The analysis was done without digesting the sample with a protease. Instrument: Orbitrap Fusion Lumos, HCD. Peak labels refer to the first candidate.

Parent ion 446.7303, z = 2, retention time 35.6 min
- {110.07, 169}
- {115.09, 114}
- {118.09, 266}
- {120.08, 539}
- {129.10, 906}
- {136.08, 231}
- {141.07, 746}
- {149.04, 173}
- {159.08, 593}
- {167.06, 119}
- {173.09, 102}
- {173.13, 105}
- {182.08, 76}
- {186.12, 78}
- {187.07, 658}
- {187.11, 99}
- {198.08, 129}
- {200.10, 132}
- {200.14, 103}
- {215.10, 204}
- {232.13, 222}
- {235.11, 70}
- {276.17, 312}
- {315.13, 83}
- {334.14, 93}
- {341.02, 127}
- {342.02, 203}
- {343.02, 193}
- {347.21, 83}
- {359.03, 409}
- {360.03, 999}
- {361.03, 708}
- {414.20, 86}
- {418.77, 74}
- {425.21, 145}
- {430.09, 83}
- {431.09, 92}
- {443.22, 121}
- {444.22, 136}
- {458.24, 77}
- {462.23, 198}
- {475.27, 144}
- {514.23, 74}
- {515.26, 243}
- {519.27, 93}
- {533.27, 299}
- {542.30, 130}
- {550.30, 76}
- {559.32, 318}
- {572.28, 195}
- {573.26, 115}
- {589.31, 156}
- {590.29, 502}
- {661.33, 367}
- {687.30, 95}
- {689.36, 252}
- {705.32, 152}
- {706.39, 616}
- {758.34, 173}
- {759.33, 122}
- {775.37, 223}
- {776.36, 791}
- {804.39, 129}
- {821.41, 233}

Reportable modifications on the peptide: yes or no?
Nope.

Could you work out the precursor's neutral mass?
A neutral mass of 891.446 Da follows from (m/z − 1.00728) × 2.

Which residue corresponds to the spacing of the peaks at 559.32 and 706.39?
The gap equals 147.07 and corresponds to phenylalanine (F), which has a residue mass of 147.07.

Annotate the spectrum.
118.09 → y1+
120.08 → imm(F)
159.08 → a2+
187.07 → b2+
215.10 → y2-NH3+
232.13 → y2+
334.14 → b3+
347.21 → internal-FKA
414.20 → y4-NH3+
444.22 → b4-H2O+
462.23 → b4+
475.27 → internal-FKAQ
515.26 → b5-H2O+
533.27 → b5+
542.30 → y5-NH3+
559.32 → y5+
661.33 → b6+
689.36 → y6-NH3+
706.39 → y6+
758.34 → b7-NH3+
775.37 → b7+
804.39 → y7-NH3+
821.41 → y7+

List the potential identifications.
ADFKAQNV 99%

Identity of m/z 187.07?
For m/z 187.07, the assignment is b2+: the first 2 residues (AD), charge 1+.

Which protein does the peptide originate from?
Importin subunit alpha-4 (KPNA3, O00505), residues 64 to 71.

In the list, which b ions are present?
b2, b3, b4, b5, b6 and b7.

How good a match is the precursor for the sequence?
Compared with the calculated m/z (446.7298), the error amounts to +1.1 ppm.